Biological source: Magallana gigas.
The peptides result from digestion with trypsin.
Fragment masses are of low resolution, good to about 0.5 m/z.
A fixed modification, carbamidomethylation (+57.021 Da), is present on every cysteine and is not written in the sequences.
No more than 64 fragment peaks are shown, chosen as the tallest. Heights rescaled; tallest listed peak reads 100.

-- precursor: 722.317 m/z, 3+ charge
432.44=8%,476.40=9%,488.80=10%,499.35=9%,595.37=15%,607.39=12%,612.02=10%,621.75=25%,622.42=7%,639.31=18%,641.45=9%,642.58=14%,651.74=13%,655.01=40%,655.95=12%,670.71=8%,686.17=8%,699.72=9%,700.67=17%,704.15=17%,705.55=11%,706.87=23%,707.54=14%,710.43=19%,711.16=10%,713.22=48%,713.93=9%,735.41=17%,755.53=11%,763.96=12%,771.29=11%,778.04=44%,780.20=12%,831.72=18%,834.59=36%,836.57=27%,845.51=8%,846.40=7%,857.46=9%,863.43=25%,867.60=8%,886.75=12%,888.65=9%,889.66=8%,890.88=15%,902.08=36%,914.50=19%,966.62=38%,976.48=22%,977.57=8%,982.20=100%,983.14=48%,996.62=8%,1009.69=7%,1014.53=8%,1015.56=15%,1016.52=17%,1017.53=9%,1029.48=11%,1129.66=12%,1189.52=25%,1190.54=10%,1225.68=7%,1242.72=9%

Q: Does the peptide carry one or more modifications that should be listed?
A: No modifications to list.

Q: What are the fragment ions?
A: {"476.40": "y4", "639.31": "y5", "857.46": "y7", "914.50": "y8", "1029.48": "y9", "1189.52": "y10", "595.37": "y10²⁺", "651.74": "y11²⁺", "780.20": "y13²⁺", "607.39": "b5", "735.41": "b6", "863.43": "b7", "432.44": "b7²⁺", "976.48": "b8", "655.01": "b11²⁺", "763.96": "b13²⁺", "845.51": "b14²⁺", "902.08": "b15²⁺", "966.62": "b16²⁺", "622.42": "y5-NH3", "836.57": "b14-H2O²⁺", "977.57": "b8+i", "1190.54": "y10+i"}

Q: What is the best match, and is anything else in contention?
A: LCDFAQQICDGMSYLESK
Confidence: confident, 99%
Other contenders: nothing close

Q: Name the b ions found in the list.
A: b5, b6, b7, b8, b11, b13, b14, b15 and b16.

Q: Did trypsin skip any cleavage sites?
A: No.

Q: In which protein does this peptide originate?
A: non-specific protein-tyrosine kinase (CGI_10014126, K1P9Y6), residues 284 to 301 (shared; other genes: 2).

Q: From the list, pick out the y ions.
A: y4, y5, y7, y8, y9, y10, y11 and y13.